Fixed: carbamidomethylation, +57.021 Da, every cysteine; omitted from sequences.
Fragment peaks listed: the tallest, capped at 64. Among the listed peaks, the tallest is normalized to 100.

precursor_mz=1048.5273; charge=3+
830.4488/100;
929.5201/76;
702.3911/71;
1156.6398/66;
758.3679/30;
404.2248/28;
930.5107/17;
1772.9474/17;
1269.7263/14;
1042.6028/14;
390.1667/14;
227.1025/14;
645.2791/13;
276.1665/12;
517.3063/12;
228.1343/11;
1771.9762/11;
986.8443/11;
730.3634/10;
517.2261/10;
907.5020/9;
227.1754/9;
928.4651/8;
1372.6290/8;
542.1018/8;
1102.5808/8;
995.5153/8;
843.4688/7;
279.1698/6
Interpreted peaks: [(227.1025, "internal-PE"), (227.1754, "internal-LI"), (228.1343, "internal-IN"), (276.1665, "y2"), (390.1667, "internal-YPE"), (404.2248, "y3"), (517.2261, "b5"), (517.3063, "y4"), (645.2791, "b6"), (702.3911, "y6"), (758.3679, "b7"), (830.4488, "y7"), (929.5201, "y8"), (1042.6028, "y9"), (1156.6398, "y10"), (1269.7263, "y11"), (1771.9762, "y15")]
Peptide: SATQEQIAESYYPEYLINLVQGQLQTR isolated at M+1
Confidence in the match: 90%
Could also be: none
Modifications: none
Formula: C139H216N36O47
Bond coverage: 13 of 26
From protein: Integrin alpha-5 (ITGA5, P08648)
Protein's organism: Homo sapiens
Residues the ladder does not order: S1-E5, A8-Y12, P13-L16, G22-Q23, T26-R27

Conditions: Organism(s): Homo sapiens. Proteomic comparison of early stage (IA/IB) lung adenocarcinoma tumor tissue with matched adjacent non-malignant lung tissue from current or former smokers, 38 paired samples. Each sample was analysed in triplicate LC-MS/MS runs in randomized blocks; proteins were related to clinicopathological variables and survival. Sample conditions: material: lung tissue; clinical group: adjacent non-malignant lung tissue; method: nanoLC-MS/MS, Q Exactive Plus, data-dependent, label-free. Precursors were fragmented using HCD.